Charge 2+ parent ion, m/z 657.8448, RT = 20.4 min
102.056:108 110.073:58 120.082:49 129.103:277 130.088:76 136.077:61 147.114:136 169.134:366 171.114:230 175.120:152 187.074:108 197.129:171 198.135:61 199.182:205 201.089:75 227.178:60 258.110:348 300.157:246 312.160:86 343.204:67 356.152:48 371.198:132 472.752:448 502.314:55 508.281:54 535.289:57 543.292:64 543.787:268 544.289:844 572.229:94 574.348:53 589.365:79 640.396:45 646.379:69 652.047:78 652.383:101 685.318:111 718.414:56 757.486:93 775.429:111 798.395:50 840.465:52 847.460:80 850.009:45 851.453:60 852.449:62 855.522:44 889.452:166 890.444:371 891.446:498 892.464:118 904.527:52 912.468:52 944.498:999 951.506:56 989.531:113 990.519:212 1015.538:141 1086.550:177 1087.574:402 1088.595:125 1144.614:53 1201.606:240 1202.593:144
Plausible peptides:
  IGEAPEESEILK	almost certain, 99%
Elemental formula: C57H95N13O22
Error: +2.7 ppm
Intensity explained: 34%
Bond coverage: 6 of 11
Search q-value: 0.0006
Protein: Citramalate synthase (DEACI_0065, A0A8S0VVG6)
Observed mass: 1313.675 Da
Peak assignments: 147.114 is y1+; 589.365 is y5+; 944.498 is y8+; 472.752 is y8++; 1015.538 is y9+; 1201.606 is y11+; 171.114 is b2+; 300.157 is b3+; 371.198 is b4+; 129.103 is y1-H2O+; 130.088 is y1-NH3+; 258.110 is int(GEA); 102.056 is immonium E

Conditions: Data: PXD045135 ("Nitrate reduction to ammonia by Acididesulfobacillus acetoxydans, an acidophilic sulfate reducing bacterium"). In terms of species, the sample is from Acididesulfobacillus acetoxydans. Sample details: strain: DSM 29876; material: cells; medium: anoxic basal medium with glycerol and yeast extract; time: mid-exponential phase; treatment: nitrate as electron acceptor (20 mM nitrate). Digestion: trypsin. Peptides were fragmented with HCD and the spectra were recorded on Orbitrap Exploris 480.